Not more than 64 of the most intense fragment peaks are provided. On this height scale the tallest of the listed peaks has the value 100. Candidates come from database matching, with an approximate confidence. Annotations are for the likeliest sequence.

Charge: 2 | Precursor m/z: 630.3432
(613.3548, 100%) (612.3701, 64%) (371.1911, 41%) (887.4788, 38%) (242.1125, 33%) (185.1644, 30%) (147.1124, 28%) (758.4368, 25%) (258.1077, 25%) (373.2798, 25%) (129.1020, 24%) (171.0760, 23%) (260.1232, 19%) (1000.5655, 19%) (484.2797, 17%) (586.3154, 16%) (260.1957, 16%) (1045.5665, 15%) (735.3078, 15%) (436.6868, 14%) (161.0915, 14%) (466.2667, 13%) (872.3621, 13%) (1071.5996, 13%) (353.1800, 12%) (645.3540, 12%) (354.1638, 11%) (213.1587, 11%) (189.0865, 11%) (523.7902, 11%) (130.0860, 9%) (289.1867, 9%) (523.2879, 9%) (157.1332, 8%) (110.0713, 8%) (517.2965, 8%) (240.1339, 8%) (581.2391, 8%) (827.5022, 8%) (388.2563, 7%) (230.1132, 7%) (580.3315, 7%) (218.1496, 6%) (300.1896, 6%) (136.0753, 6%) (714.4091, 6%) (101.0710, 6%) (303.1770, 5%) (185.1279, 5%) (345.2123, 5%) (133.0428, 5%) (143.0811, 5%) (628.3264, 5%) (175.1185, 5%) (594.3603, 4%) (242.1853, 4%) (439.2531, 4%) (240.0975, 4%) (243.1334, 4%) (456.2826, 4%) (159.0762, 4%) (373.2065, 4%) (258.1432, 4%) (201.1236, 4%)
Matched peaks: 101.07 imm. Q, 129.10 y1-H2O+, 130.09 y1-NH3+, 147.11 y1+, 161.09 a2+, 171.08 b2-H2O+, 189.09 b2+, 201.12 y2-NH3+, 218.15 y2+, 242.11 b3-H2O+, 260.12 b3+, 289.19 y3+, 345.21 a4+, 353.18 int ELQ-H2O, 371.19 int ELQ, 373.21 b4+, 388.26 y4+, 517.30 y5+, 628.33 y6-NH3+, 645.35 y6+, 758.44 y7+, 887.48 y8+, 1000.57 y9+, 1071.60 y10+
First choice: TSALELQEVAAK, probability 0.99
Chemical formula: C54H94N14O20 | Backbone bonds with an ion: 10 of 11 | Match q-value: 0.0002 | Measured neutral mass: 1258.672 Da | Stretches of unproven order: T1-S2

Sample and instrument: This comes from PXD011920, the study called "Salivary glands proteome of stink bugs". Proteins were subjected to digestion with trypsin. Which instrument? Q Exactive Plus.